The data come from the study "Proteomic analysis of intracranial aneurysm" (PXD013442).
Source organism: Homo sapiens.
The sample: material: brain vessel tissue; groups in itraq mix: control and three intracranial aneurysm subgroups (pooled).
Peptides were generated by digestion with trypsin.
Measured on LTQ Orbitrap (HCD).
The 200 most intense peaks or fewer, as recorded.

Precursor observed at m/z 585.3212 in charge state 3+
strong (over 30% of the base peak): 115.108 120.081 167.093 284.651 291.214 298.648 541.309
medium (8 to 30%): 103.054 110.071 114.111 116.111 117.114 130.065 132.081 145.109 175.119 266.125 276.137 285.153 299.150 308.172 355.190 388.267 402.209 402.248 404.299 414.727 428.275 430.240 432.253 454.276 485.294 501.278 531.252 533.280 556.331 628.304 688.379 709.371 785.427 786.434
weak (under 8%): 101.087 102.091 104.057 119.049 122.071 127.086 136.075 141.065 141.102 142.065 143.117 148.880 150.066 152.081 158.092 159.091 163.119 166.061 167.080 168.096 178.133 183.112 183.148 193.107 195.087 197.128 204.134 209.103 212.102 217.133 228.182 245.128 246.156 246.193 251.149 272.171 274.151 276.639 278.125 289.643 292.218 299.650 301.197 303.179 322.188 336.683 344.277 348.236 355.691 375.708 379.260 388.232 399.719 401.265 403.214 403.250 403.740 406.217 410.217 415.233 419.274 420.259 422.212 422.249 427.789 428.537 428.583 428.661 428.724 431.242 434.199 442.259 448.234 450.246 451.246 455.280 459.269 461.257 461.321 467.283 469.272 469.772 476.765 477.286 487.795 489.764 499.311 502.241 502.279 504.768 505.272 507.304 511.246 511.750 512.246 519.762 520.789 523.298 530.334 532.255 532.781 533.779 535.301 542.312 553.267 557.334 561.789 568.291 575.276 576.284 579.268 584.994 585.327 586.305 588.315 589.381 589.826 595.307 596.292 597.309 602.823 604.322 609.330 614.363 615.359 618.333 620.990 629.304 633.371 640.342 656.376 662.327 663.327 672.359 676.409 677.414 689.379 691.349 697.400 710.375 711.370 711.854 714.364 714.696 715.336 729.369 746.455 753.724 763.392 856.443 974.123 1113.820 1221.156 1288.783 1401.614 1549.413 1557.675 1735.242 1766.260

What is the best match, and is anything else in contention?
{"(itraq4)-EQH(cam)LFLPFSYK(itraq4)": "90%"}

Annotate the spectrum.
Imm-H = 110.071, tag reporter = 114.111, tag reporter = 115.108, tag reporter = 116.111, tag reporter = 117.114, Imm-F = 120.081, Imm-Y = 136.075, tag ion = 145.109, a(1) = 246.156, b(1) = 274.151, b(3)-H2O(2+) = 289.643, y(1) = 291.214, y(1) M+1 = 292.218, b(3)(2+) = 298.648, b(3)(2+) M+1 = 299.150, b(3)(2+) M+2 = 299.650, b(4)(2+) = 355.190, b(4)(2+) M+1 = 355.691, b(2) = 402.209, b(2) M+1 = 403.214, b(5)(2+) = 428.724, y(2) = 454.276, y(2) M+1 = 455.280, y(7)(2+) = 523.298, y(3) = 541.309, y(3) M+1 = 542.312, a(3) = 568.291, b(3)-NH3 = 579.268, b(3) = 596.292, y(4) = 688.379, y(4) M+1 = 689.379, b(4) = 709.371, b(4) M+1 = 710.375, y(5) = 785.427, y(5) M+1 = 786.434, b(5) = 856.443